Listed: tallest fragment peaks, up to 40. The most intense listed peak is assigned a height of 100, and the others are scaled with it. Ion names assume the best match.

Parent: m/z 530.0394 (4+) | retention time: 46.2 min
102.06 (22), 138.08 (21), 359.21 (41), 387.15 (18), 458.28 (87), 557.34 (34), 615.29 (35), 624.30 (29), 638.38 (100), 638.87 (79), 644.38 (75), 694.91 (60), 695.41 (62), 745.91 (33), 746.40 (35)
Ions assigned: y(3) +SPR 359.21 | y(4) +V 458.28 | y(5) +V 557.34 | y(6) +S 644.38 | b(11) 2+ 624.30 | b(11)-H2O 2+ 615.29 | imm. E 102.06
Peptide call: QENGFKLTAEELLSVVSPR (highly likely)
Modified residues: none; Monoisotopic mass: 2116.1164 Da; Matched intensity: 44%; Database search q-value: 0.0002

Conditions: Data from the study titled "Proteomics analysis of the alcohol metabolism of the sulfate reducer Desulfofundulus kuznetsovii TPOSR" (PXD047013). Origin (species): Desulfofundulus sp. TPOSR. Experimental condition: strain: TPOSR (DSM 110707); genome: GCF_011393055.1; material: cells; treatment: lactate (20 mM) as electron donor; time: mid-exponential phase. The proteins had been digested by trypsin. Measured on Orbitrap Exploris 480 (HCD).